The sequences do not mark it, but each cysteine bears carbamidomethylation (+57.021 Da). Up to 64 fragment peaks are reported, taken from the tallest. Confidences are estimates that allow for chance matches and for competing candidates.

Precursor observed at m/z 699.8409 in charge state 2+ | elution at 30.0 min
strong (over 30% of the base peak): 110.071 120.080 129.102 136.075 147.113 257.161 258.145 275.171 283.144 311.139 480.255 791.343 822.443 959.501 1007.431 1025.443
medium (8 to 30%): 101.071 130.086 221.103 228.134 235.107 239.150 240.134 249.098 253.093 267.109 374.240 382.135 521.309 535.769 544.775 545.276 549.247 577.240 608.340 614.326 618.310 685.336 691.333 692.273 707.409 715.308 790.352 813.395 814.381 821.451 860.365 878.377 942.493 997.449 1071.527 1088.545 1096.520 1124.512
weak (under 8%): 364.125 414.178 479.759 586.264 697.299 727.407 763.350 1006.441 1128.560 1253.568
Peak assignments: 147.113 = y1 +K, 275.171 = y2 +Q, 374.240 = y3 +V, 521.309 = y4 +F, 608.340 = y5 +S, 707.409 = y6 +V, 822.443 = y7 +N(deam), 959.501 = y8 +H, 480.255 = y8²⁺, 1088.545 = y9 +E, 544.775 = y9²⁺, 618.310 = y10²⁺ +F, 311.139 = b2 +YF, 577.240 = b4 +EH, 692.273 = b5 +N(deam), 791.343 = b6 +V, 878.377 = b7 +S, 1025.443 = b8 +F, 1124.512 = b9 +V, 129.102 = y1-H2O, 130.086 = y1-NH3, 257.161 = y2-H2O, 258.145 = y2-NH3, 1071.527 = y9-NH3, 535.769 = y9-H2O²⁺, 860.365 = b7-H2O, 1007.431 = b8-H2O, 283.144 = a2, 549.247 = a4, 763.350 = a6, 997.449 = a8, 1096.520 = a9, 691.333 = parent-NH3²⁺, 228.134 = int(VQ), 235.107 = int(SF), 249.098 = int(EH-H2O), 253.093 = int(HN(deam)), 267.109 = int(EH), 364.125 = int(EHN(deam)-H2O), 382.135 = int(EHN(deam)), 414.178 = int(FEH), 101.071 = imm Q, 110.071 = imm H, 120.080 = imm F, 136.075 = imm Y, 545.276 = y9²⁺+i
Peptide candidates:
- YFEHN(deam)VSFVQK, 99%
Mods: deamidation on N5
Theoretical neutral mass: 1397.6616 Da
Cleavages seen: 10 of 10
Precursor neutral mass: 1397.667 Da

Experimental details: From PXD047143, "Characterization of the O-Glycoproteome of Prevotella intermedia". The sample is from Prevotella intermedia ATCC 25611 = DSM 20706. The sample: strain: ATCC 25611. Digestion of the proteins employed trypsin. What were the spectra measured on? Orbitrap Fusion Lumos.